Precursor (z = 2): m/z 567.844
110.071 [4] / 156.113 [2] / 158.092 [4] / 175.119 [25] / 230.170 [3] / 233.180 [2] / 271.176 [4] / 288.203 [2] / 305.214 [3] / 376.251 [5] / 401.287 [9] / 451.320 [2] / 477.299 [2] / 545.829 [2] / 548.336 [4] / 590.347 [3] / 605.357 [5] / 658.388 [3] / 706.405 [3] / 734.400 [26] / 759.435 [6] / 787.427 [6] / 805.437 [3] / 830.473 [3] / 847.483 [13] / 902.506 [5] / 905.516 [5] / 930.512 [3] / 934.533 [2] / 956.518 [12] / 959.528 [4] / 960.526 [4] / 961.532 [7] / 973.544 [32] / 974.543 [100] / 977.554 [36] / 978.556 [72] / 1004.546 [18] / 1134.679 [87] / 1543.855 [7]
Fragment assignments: y1 +R = 175.119, y2 +L = 288.203, y3 +L = 401.287, y6 +AGE = 658.388, y7 +T = 759.435, b1 +(tmtpro)-A = 376.251, b2 +T = 477.299, b3 +A = 548.336, b4 +G = 605.357, b5 +E = 734.400, b6 +L = 847.483, y1-NH3 = 158.092, y2-NH3 = 271.176, a5 = 706.405, p = 1134.679, tag ion = 305.214
Ranked matches:
* (tmtpro)-ATAGELLR - 0.99
PTMs: a TMTpro tag on the N-terminus
Molecular formula: C43[13C]7H88N12[15N]2O15
Matched intensity: 37%
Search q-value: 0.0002
Precursor neutral mass: 1133.673 Da
Stretches of unproven order: none

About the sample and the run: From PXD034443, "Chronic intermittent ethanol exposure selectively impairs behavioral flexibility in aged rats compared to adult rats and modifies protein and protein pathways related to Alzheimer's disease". Organism: Rattus norvegicus. Protein digestion was performed with trypsin. Instrument used: Q Exactive HF.